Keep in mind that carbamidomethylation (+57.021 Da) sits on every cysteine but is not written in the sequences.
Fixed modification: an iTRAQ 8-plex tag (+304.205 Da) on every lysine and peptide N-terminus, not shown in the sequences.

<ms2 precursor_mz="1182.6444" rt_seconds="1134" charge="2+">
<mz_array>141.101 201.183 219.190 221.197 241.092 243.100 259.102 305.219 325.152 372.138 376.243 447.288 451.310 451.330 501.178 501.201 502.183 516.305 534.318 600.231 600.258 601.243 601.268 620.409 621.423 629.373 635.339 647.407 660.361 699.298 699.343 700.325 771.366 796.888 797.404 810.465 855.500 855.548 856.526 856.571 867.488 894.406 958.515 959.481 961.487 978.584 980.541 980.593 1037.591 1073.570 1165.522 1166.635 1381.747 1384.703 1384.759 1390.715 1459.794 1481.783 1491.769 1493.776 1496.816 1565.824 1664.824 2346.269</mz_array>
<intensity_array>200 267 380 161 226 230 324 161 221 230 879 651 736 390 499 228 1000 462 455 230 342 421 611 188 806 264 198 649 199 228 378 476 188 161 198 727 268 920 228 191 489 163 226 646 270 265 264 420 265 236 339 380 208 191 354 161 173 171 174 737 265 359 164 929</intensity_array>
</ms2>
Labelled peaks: b1 376.24 | y3 621.42 | y1 451.31 | b5 810.47 | b2 447.29 | b4 647.41 | b6 867.49 | b3-18 516.31 | b3 534.32 | b9 1166.64 | y10 1384.76 | b8 1037.59 | b12-18 1491.77
Top candidate: AASLYGLGENTQPHGIK
Probability correct: 99%
Chemical formula: C91[13C]14H170N28[15N]2O31; Calculated monoisotopic mass: 2363.3059 Da; Bonds covered: 11 of 16; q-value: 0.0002; Protein match: Alpha-xylosidase (Ahy_B05g076405, A0A444Z364); Species: Arachis hypogaea; Neutral mass: 2363.274 Da; Order not fixed by the main ion series: N10-H14, G15-I16

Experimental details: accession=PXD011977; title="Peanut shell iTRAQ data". Taxonomy: Arachis hypogaea. Proteolytic enzyme: trypsin. Spectra from TripleTOF 5600.